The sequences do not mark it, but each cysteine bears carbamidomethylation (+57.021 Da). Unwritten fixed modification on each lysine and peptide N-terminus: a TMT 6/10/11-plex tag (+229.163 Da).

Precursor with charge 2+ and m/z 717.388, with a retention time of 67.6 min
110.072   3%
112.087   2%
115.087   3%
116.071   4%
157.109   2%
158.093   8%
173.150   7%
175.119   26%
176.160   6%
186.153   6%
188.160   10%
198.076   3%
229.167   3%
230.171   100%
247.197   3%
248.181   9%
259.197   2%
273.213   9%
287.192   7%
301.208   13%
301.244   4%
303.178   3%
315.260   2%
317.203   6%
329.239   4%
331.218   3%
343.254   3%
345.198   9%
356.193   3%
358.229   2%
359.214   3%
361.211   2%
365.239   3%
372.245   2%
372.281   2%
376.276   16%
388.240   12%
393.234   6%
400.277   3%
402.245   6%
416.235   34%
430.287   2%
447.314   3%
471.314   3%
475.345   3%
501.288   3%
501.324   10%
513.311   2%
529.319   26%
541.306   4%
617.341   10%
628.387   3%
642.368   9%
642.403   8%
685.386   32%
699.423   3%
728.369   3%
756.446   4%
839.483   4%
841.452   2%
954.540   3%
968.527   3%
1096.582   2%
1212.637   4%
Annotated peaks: immonium R-NH3 at 112.087, y1-H2O at 157.109, y1-NH3 at 158.093, y1 at 175.119, intact tag at 230.171, a1 at 259.197, b1 at 287.192, a2 at 388.240, y3 at 402.245, b2 at 416.235, a3 at 501.324, b3 at 529.319, b4 at 642.403, precursor-CH4SO++ at 685.386, b5 at 699.423, y7-CH4SO at 728.369, b6 at 756.446, b7-CH4SO at 839.483, y8-CH4SO at 841.452, y9-CH4SO at 954.540, b8-CH4SO at 968.527, b9-CH4SO at 1096.582
Rank 1: GEILGGM(ox)EQVR [high]
Formula: C57[13C]4H105N16[15N]O20S
Calculated mass: 1432.7547 Da
Matched intensity: 59%
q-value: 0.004
Measured neutral mass: 1432.761 Da
Order not shown by the fragments: M7-E8, Q9-V10

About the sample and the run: Proteolytic enzyme: trypsin. Spectra from Q Exactive HF, fragmentation method HCD.